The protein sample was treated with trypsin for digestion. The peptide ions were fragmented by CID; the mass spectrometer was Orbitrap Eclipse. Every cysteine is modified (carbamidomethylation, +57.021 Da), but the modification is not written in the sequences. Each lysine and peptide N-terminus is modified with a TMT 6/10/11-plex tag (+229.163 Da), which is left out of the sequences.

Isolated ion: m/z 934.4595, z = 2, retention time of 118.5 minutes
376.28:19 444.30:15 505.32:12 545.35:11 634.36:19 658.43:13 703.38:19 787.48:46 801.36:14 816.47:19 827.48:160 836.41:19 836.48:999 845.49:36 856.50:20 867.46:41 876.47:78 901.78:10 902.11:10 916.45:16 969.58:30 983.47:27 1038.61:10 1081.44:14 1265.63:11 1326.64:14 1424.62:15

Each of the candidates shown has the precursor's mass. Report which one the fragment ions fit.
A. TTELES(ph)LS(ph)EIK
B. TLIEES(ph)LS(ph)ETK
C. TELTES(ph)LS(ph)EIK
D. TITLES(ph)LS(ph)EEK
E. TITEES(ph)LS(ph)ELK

D

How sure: secure
Interpreted peaks: 376.28 (y1) | 505.32 (y2) | 634.36 (y3) | 801.36 (y4) | 1081.44 (y6) | 1424.62 (y9) | 444.30 (b2) | 545.35 (b3) | 658.43 (b4) | 787.48 (b5) | 703.38 (y4-98) | 816.47 (y5-98) | 983.47 (y6-98) | 1326.64 (y9-98) | 856.50 (b6-98) | 969.58 (b7-98) | 1265.63 (b9-98)